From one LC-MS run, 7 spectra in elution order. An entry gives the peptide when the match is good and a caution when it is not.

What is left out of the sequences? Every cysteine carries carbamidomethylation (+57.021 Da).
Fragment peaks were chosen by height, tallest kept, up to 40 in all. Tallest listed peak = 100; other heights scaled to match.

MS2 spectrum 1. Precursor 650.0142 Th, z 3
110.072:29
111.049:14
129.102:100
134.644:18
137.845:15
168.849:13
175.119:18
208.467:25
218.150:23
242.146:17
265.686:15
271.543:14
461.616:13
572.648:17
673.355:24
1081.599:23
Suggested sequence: KKASNSIISCFNNAPPAK selected as M+1 (weak)
Measured neutral mass: 1947.021 Da (M+1 peak)
Peak annotations: b2++ 129.102, y2 218.150, y5++ 242.146

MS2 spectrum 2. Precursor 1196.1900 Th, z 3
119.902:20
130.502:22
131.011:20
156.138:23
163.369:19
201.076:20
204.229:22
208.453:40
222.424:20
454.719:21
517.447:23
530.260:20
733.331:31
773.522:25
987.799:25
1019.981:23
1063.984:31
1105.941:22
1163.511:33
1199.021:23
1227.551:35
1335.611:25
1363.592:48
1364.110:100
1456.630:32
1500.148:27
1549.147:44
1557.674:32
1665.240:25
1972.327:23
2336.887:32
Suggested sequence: AADSQN(+0.98)SGEGNTGAAESSFSQEVSREQQPSSASER (weak); else AADSQNSGEGNTGAAESSFSQEVSREQQPSSASER selected as M+1 (very weak)
Measured neutral mass: 3585.548 Da
Peak annotations for the first candidate: y18++ 1019.981, y21++ 1163.511, y23++ 1227.551, b27++ 1363.592, y28++ 1456.630, y29++ 1500.148, y30-NH3++ 1549.147, y30++ 1557.674, y32++ 1665.240

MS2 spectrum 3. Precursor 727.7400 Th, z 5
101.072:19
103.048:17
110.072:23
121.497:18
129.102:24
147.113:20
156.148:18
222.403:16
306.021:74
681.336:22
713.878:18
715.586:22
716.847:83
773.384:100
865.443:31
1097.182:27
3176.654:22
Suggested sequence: GEIDAHEDSFKSADESGQALLAAGHYASDEVREK selected as M+2 (weak); else GEIDAHEDSFKSADESGQ(+0.98)ALLAAGHYASDEVREK selected as M+1 (very weak)
Measured neutral mass: 3633.664 Da (M+2 peak)
Peak annotations for the first candidate: Imm-Q 101.072, Imm-H 110.072, y1-H2O 129.102, y1 147.113, y12++ 681.336, y13++ 716.847, y14++ 773.384, y16++ 865.443

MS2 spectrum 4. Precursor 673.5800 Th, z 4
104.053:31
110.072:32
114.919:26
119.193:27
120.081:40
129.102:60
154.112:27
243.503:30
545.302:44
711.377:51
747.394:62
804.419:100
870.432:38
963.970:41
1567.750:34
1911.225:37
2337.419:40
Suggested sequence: KLEDFMSTMDANGERIHGLLEAGR selected as M+1 (weak); else KLEDFMSTMDAN(+0.98)GERIHGLLEAGR (very weak)
Measured neutral mass: 2690.291 Da (M+1 peak)
Peak annotations for the first candidate: Imm-M 104.053, Imm-H 110.072, Imm-F 120.081, y5 545.302, y13++ 711.377, y15++ 804.419, y18++ 963.970

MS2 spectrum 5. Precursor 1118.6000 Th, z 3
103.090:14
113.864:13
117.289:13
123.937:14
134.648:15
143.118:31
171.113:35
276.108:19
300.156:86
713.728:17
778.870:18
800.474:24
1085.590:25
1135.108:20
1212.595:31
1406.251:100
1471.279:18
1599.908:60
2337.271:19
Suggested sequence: GLELEPGAGLFVAQAGGADPDKFQGVIAELKVR selected as M+1 (weak)
Measured neutral mass: 3352.778 Da (M+1 peak)
Peak annotations: a2 143.118, b2 171.113, b3 300.156, y14++ 800.474, y21++ 1085.590, y22++ 1135.108, y28++ 1406.251, y14 1599.908

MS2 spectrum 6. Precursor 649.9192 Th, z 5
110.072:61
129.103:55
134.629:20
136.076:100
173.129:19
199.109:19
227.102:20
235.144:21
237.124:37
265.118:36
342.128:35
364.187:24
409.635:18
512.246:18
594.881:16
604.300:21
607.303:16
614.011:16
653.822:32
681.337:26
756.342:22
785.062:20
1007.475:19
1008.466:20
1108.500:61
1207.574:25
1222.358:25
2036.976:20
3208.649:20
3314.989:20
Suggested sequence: PEDISVDHPDEKSIITYVVTYYHYFSK (strong)
Mods: none | Taxon: Homo sapiens | Measured neutral mass: 3244.560 Da | Peptide ends: one end was not made by the enzyme
Peak annotations: Imm-H 110.072, y1-H2O 129.103, Imm-Y 136.076, a2 199.109, b2 227.102, internal TY-CO 237.124, internal TY 265.118, b3 342.128, y3-NH3 364.187, y9++ 604.300, y10++ 653.822, y5 681.337, b7 756.342, y19+++ 785.062, y7 1007.475, y8 1108.500, y9 1207.574

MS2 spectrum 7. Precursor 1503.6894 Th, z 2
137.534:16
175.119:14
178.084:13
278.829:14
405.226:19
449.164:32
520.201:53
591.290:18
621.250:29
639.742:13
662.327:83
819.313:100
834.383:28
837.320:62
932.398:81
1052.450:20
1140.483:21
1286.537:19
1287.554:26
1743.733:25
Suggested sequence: (+42.01)-YDQATDTILTVTENIFSSMGDAGEMVR (weak)
Measured neutral mass: 3005.364 Da
Peak annotations: y1 175.119, a1 178.084, y3 405.226, b3 449.164, b4 520.201, y5 591.290, b5 621.250, y6 662.327, b7-H2O 819.313, y8 834.383, b7 837.320, b8-H2O 932.398, y10 1052.450, y12 1286.537, y16 1743.733

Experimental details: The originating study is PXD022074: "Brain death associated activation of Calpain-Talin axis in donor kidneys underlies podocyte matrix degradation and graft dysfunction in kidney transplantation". The sample was taken from Homo sapiens. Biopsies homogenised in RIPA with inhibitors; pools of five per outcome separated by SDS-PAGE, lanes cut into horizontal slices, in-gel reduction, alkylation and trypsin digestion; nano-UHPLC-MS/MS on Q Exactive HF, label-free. Conditions of this sample: run type: fraction series; material: kidney cortex biopsy, pooled; fraction: gel slice 04. Digested with trypsin. Data were collected on Q Exactive HF.